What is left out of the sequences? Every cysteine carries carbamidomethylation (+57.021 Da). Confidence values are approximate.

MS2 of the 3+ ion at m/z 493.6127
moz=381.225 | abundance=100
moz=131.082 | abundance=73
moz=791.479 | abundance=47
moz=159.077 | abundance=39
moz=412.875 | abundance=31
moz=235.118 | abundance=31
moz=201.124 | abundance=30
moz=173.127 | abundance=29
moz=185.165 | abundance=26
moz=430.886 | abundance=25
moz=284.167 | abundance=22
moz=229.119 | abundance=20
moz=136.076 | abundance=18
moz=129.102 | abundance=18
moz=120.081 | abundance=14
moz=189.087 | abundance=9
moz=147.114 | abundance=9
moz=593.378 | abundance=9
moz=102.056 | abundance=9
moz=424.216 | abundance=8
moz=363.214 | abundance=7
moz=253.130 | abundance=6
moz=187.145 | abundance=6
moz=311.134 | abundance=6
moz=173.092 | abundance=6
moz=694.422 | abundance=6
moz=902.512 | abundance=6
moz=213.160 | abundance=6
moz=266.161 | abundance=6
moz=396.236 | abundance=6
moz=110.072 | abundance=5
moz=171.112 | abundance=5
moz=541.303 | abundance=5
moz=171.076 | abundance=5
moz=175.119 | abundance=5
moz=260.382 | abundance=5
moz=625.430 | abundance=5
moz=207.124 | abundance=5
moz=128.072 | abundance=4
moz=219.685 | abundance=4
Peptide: SATSIVEPTVLPHK
Conf.: 0.99
Modifications: none
Theoretical neutral mass: 1477.8140 Da
Error: +1.5 ppm
Backbone bonds with an ion: 7 of 13
Protein's organism: Verticillium dahliae
Cleavage: one end was not made by the enzyme
Identified fragments:
| m/z | ion |
|---|---|
| 102.056 | E immonium |
| 110.072 | H immonium |
| 129.102 | y1-H2O |
| 131.082 | a2 |
| 147.114 | y1 |
| 159.077 | b2 |
| 171.076 | internal-TS-H2O |
| 173.092 | internal-AT |
| 173.127 | internal-SI-CO |
| 185.165 | internal-IV-CO |
| 189.087 | internal-TS |
| 201.124 | internal-SI |
| 207.124 | internal-PH-CO |
| 213.160 | internal-IV |
| 229.119 | internal-VE |
| 235.118 | internal-PH |
| 266.161 | y2-H2O |
| 284.167 | y2 |
| 363.214 | y3-H2O |
| 381.225 | y3 |
| 396.236 | y7^2 |
| 541.303 | b6-H2O |
| 593.378 | y5 |
| 694.422 | y6 |
| 791.479 | y7 |
| 902.512 | y8-H2O |

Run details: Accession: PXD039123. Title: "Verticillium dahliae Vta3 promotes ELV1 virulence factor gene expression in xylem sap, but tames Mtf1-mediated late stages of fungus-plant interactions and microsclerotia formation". The sample originates from Verticillium dahliae JR2. Experimental condition: strain: JR2; material: mycelium; medium: potato dextrose medium; time: 5 days growth; extract: GFP-Trap pull-down eluate. For digestion, trypsin was used. Instrument used: Q Exactive HF. Multiply charged fragments may be listed at their singly charged m/z, since the data were charge-deconvoluted.